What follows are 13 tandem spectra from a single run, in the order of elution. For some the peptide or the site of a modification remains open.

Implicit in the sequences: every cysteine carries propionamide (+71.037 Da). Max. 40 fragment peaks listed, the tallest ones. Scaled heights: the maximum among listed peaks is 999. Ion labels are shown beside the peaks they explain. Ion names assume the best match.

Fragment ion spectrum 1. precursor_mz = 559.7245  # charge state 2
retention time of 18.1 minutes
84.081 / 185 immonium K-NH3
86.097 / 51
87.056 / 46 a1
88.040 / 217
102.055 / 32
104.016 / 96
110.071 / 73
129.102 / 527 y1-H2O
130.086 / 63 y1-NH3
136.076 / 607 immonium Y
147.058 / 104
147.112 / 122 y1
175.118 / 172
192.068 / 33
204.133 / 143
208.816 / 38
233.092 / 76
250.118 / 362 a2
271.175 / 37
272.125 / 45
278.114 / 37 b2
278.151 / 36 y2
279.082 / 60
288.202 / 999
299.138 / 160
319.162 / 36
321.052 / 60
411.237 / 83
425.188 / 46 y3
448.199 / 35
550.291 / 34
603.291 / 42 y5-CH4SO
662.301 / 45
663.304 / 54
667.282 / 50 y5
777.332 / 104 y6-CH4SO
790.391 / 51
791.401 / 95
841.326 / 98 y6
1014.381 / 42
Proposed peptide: NYCNQM(+15.99)MK - 0.75; alternatively NYCNQMM(+15.99)K - 0.05
Protein: Ribonuclease pancreatic (RNASE1, P61823)

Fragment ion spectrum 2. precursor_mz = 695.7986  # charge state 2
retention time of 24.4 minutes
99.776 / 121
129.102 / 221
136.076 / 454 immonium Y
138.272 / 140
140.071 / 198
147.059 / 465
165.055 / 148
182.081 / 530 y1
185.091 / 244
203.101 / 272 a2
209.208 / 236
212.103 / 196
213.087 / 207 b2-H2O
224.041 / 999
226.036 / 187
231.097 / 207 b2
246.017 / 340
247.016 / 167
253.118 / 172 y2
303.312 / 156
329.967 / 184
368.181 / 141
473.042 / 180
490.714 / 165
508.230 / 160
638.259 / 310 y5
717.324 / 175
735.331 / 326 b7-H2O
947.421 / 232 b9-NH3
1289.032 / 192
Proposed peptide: ETGSSKYPNCAY - 0.90
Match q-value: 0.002 | Protein: Ribonuclease pancreatic (RNASE1, P61823) | Specificity: one end was not made by the enzyme

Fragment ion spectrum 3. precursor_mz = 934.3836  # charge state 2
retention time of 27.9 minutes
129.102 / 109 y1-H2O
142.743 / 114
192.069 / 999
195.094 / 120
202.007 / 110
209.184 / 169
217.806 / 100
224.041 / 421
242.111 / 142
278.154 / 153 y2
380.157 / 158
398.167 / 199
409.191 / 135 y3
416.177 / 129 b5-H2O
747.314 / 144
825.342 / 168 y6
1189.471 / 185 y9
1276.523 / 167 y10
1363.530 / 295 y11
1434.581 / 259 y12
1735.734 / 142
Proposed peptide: SSTSAASSSNYCNQMMK - 0.90
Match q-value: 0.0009 | Protein: Ribonuclease pancreatic (RNASE1, P61823) | Specificity: one end was not made by the enzyme

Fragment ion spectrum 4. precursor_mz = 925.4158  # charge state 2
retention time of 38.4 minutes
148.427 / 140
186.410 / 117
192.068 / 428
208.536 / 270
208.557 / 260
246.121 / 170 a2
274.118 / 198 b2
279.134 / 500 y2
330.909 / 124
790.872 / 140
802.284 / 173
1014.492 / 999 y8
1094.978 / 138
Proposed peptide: SWGNNNYPQQRPEPY - 0.60

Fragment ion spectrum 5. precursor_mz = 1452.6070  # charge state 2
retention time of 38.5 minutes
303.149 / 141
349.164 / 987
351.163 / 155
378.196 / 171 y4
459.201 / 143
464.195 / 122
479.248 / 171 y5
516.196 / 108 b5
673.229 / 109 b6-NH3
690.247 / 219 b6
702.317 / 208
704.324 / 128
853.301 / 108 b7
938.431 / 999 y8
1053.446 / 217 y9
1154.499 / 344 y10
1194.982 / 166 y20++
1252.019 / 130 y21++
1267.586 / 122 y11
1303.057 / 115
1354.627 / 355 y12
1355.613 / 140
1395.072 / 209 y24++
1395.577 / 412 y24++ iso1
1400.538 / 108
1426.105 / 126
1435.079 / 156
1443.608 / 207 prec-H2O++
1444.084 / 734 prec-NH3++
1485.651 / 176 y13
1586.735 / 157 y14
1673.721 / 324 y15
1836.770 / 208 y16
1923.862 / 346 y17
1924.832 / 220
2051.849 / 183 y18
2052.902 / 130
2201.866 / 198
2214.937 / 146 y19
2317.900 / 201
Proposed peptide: N(+0.98)GQTNCYQSYSTMSITDCRETGSSK - 0.95
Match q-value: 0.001 | Protein: Ribonuclease pancreatic (RNASE1, P61823)

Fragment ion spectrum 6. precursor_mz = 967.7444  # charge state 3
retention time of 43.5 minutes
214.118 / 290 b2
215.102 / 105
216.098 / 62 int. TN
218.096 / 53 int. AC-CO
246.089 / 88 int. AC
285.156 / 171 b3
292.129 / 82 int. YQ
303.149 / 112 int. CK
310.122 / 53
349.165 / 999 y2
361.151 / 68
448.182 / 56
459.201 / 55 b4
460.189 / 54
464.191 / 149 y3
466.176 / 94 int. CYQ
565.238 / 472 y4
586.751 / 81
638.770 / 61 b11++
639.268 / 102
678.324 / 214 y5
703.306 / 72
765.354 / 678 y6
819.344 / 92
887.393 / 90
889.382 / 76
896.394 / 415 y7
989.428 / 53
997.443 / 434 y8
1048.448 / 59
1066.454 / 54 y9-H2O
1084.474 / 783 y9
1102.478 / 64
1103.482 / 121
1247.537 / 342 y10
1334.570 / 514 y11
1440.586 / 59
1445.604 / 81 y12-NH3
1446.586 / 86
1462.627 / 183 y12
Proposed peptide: NVACKN(+0.98)GQTNCYQSYSTMSITDCR - 0.80; alternatively NVACKNGQ(+0.98)TNCYQSYSTMSITDCR - 0.10
Protein: Ribonuclease pancreatic (RNASE1, P61823)

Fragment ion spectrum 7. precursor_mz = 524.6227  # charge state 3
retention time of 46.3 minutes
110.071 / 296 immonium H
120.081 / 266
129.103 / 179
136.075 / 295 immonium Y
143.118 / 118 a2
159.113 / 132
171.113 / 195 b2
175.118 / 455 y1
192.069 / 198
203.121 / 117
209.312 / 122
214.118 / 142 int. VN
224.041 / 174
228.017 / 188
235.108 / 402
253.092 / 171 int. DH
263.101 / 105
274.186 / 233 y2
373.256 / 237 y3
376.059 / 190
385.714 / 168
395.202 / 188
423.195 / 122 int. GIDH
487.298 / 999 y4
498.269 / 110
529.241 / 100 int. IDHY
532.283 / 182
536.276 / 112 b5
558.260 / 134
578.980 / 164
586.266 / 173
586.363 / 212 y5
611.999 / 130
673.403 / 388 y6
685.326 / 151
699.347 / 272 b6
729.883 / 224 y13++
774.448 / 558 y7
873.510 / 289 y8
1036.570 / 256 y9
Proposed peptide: LGIDHYVTSVNVVR - 0.75

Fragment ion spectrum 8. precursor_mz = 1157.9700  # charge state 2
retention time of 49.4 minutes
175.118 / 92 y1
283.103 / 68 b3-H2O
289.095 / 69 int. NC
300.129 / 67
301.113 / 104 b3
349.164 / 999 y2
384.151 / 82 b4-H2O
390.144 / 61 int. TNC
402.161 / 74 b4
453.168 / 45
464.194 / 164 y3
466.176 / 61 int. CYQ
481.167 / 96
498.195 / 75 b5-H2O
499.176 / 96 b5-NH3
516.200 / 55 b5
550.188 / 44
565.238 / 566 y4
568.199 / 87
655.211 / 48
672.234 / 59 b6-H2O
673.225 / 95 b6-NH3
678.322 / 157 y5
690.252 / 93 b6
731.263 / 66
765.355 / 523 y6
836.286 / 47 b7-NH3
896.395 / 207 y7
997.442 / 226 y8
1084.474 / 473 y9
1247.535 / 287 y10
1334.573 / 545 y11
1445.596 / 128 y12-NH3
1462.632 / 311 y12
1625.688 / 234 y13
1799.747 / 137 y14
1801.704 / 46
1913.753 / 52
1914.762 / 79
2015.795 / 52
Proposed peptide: N(+0.98)GQTNCYQSYSTMSITDCR - 0.80; alternatively NGQ(+0.98)TNCYQSYSTMSITDCR - 0.10; alternatively NGQTN(+0.98)CYQSYSTMSITDCR - 0.05
Protein: Ribonuclease pancreatic (RNASE1, P61823)

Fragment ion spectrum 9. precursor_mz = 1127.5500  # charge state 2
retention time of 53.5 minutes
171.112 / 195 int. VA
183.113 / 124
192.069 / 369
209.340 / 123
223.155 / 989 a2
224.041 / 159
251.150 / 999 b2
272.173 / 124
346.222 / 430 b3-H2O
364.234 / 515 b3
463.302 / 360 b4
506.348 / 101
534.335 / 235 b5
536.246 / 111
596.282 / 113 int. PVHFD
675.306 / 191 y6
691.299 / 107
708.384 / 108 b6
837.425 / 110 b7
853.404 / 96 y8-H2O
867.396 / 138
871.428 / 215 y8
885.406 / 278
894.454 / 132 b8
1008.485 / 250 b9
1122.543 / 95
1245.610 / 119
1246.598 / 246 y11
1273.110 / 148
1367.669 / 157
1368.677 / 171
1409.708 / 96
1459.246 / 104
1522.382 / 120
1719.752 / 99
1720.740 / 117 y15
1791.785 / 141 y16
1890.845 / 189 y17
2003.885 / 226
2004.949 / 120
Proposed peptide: HIIVACEGNP(+15.99)YVPVHFDASV - 0.45; alternatively HIIVACEGNPYVP(+15.99)VHFDASV - 0.15; alternatively HIIVACEGNPYVPVH(+15.99)FDASV - 0.10

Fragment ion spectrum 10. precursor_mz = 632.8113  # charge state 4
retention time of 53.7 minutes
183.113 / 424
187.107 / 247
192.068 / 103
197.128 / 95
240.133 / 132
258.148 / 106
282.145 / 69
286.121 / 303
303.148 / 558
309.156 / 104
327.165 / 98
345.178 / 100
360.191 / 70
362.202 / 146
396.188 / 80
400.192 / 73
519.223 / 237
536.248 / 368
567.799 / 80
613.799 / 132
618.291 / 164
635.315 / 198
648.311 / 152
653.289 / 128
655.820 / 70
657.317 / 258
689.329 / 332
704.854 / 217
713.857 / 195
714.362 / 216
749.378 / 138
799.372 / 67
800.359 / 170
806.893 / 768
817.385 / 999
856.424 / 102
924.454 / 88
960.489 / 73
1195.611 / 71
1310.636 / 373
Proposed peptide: no confident match

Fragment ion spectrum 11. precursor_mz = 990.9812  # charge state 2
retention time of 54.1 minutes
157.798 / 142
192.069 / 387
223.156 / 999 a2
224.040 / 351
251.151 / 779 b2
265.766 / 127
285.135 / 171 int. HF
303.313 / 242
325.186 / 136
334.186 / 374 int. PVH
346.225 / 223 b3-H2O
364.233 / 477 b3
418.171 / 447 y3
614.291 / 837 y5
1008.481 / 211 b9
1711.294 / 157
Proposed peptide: HIIVACEGNPYVPVHFD - 0.90
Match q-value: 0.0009 | Specificity: one end was not made by the enzyme

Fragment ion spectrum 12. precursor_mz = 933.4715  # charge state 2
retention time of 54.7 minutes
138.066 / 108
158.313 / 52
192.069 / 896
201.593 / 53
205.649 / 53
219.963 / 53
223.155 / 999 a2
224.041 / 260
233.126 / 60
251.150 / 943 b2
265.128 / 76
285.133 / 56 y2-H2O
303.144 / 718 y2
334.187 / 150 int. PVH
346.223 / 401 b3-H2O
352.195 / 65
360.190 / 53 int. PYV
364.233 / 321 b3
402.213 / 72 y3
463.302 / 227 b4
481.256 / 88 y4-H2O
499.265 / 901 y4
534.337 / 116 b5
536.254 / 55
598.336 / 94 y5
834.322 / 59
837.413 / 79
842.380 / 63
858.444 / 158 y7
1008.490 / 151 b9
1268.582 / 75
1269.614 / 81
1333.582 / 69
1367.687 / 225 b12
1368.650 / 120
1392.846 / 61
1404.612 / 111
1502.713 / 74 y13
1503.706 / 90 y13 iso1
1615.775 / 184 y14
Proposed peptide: HIIVACEGNPYVPVHF - 0.99
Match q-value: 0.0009 | Specificity: one end was not made by the enzyme

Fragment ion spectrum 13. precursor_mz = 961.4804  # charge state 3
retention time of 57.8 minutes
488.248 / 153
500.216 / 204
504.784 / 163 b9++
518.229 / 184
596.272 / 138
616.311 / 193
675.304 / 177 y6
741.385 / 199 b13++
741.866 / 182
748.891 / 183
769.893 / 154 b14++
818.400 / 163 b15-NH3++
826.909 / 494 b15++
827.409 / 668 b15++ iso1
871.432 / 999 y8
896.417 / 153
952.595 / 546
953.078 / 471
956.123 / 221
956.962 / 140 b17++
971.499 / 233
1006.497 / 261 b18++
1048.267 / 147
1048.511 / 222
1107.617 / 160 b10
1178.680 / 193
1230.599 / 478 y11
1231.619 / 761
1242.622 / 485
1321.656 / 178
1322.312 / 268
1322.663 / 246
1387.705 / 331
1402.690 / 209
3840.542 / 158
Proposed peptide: TTQAN(+0.98)KHIIVACEGNPYVPVHFDASV - 0.55; alternatively TTQ(+0.98)ANKHIIVACEGNPYVPVHFDASV - 0.35
Protein: Ribonuclease pancreatic (RNASE1, P61823)

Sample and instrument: The sample was obtained from Mus musculus. Sample conditions: strain: NIH-3T3; material: fibroblast cells; treatment: retroviral transduction of ARHGAP36-LAP; time: 24 hours after transduction; medium: DMEM with 10% calf serum; extract: LAP tandem affinity purification (anti-GFP and S-protein beads), on-bead digest. Digestion protease: trypsin.